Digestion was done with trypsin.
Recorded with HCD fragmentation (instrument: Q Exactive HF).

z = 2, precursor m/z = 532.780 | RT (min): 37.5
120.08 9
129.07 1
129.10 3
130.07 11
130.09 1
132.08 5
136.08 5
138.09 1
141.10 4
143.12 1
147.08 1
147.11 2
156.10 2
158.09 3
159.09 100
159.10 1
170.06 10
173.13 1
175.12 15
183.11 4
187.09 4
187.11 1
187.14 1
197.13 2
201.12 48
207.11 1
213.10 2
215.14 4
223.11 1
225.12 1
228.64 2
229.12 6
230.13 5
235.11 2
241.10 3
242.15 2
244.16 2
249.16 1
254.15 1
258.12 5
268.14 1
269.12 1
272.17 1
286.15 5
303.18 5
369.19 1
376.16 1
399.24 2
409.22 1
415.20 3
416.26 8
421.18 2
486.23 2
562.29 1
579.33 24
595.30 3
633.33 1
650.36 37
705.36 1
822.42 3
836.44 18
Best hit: DLWAYIQR
Estimated confidence: 99%
Mods: none
Molecular formula: C50H73N13O13
Calculated monoisotopic mass: 1063.5451 Da
Share of listed intensity explained: 75%
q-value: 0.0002
Neutral mass: 1063.545 Da
Residues whose order the peaks leave open: D1-L2
Annotation: 175.12 is y1, 303.18 is y2, 416.26 is y3, 579.33 is y4, 650.36 is y5, 836.44 is y6, 229.12 is b2, 415.20 is b3, 486.23 is b4, 158.09 is y1-NH3, 286.15 is y2-NH3, 399.24 is y3-NH3, 633.33 is y5-NH3, 201.12 is a2, 207.11 is int(AY-CO), 230.13 is int(WA-CO), 235.11 is int(AY), 242.15 is int(IQ), 258.12 is int(WA), 421.18 is int(WAY), 136.08 is immonium Y, 159.09 is immonium W